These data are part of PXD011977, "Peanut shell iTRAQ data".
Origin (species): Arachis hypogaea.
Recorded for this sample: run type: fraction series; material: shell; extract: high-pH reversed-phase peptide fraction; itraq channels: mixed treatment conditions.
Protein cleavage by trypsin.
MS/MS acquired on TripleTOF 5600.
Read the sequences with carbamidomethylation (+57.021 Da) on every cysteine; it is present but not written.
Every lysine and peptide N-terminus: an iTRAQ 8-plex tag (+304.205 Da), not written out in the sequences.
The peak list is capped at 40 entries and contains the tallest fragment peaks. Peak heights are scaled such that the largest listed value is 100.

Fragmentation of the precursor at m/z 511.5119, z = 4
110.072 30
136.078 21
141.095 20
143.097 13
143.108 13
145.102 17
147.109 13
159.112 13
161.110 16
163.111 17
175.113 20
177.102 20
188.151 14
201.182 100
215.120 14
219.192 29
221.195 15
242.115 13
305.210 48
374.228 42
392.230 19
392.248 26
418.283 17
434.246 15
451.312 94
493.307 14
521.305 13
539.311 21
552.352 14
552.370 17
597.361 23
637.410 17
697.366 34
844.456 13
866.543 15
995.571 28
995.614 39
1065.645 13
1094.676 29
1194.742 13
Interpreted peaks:
305.21  tag ion
392.25  b1
451.31  y1
521.31  b2-H2O
539.31  b2
552.37  y2
697.37  b4
844.46  b5
Sequence: SFTGFGTTGDDTTK - 0.90
Mods: only the fixed ones
Molecular formula: C75[13C]14H139N21[15N]2O31
Calculated monoisotopic mass: 2042.0418 Da
Error: -11.4 ppm
Share of listed intensity explained: 28%
Taxon: Arachis hypogaea
Residues whose order the peaks leave open: T3-G4, G6-T12